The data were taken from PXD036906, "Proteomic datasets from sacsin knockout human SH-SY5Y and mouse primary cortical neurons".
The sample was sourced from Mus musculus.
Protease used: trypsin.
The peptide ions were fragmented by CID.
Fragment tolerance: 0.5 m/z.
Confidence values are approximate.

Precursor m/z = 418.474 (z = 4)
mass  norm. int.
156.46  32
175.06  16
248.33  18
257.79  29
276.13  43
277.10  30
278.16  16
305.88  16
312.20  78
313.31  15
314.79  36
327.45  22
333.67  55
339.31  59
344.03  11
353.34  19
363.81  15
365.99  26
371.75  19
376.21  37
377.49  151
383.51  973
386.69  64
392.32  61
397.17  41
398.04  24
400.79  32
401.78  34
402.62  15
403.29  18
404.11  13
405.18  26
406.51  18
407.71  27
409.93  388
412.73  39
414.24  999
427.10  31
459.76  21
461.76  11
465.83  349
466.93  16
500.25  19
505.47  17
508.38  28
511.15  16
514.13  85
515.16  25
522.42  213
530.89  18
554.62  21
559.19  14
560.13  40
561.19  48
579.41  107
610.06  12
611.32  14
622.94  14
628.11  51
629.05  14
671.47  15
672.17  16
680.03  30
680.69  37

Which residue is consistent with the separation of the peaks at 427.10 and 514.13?
The gap equals 87.03 and corresponds to serine (S), which has a residue mass of 87.03.

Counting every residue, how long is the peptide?
The peptide has 12 residues.

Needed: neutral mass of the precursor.
In daltons, 1669.867, from (m/z − 1.00728) × 4.

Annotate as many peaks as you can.
- y2, 312.20
- y3, 427.10
- y4, 514.13
- y5, 628.11
- b6^2+, 465.83
- b7^2+, 522.42
- b8^2+, 579.41
- precursor-H2O^4+, 414.24
- y4 iso1, 515.16
- y5 iso1, 629.05

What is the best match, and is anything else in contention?
  [TMT6plex]-STLRDQINSDHR, 0.99